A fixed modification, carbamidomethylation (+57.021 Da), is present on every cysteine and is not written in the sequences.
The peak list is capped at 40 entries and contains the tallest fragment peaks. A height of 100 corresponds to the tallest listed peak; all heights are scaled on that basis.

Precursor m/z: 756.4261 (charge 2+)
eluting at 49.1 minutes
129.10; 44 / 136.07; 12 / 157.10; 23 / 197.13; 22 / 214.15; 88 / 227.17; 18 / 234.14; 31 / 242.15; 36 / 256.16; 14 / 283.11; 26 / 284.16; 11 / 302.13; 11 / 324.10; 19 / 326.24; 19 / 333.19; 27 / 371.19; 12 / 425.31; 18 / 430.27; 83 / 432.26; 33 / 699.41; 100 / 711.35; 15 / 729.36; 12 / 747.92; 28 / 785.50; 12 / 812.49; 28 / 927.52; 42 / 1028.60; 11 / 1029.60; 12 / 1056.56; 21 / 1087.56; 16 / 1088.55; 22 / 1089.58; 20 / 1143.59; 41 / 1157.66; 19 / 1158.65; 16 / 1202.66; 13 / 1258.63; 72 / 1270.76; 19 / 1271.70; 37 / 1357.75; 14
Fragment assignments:
y2 +SK: 234.14
y4 +PV: 430.27
b2 +QI: 242.15
y1-H2O: 129.10
a2: 214.15
int. PVS: 284.16
int. ELQ: 371.19
Call: QILENELQIPVSK isolated at M+1 (tentative)
Observed mass: 1510.838 Da (M+1 peak)

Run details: Sample: Homo sapiens. Cleavage enzyme: trypsin. Tandem mass spectra were obtained by HCD.